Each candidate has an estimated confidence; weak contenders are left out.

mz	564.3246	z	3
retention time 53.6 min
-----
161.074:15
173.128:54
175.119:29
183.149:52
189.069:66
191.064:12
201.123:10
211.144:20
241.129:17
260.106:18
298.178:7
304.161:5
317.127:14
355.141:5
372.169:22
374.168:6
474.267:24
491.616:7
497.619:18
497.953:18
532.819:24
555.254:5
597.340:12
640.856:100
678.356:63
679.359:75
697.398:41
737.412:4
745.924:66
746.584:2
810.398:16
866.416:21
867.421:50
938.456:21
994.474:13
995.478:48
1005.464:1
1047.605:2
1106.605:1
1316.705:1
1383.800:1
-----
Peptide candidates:
#1 SLPLSEGGPPLRIAQR, highly likely
PTMs: none; Theoretical neutral mass: 1689.9526 Da; Error: -0.4 ppm; Share of listed intensity explained: 39%; Source protein: Msx2-interacting protein (Spen, Q62504); Protein positions: 3517-3532; Species: Mus musculus; Measured neutral mass: 1689.952 Da; Residues the ladder does not order: S1-L2, G7-Q15
Ion assignments: 175.119: y1, 532.819: y10^2, 597.340: y11^2, 640.856: y12^2, 697.398: y13^2, 745.924: y14^2, 497.619: y14^3, 201.123: b2, 298.178: b3, 1047.605: y10-17, 737.412: y14-17^2, 173.128: a2, 497.953: y14^3 iso1
Probably co-isolated: MGAGMGFGLER/2 at m/z 563.26, with 189.069: b2, 260.106: b3, 304.161: y2, 317.127: b4, 474.267: y4, 678.356: y6, 866.416: y8, 994.474: y10

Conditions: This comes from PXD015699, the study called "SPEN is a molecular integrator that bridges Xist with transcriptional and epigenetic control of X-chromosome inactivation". The sample analysed here came from Mus musculus. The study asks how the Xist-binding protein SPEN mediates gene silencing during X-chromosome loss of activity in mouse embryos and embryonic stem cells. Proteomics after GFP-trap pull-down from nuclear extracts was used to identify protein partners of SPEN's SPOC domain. Sample details: material: nuclear extract; extract: GFP-trap immunoprecipitate. Digestion protease: trypsin. Fragmentation was carried out by HCD, with Q Exactive HF-X as the instrument.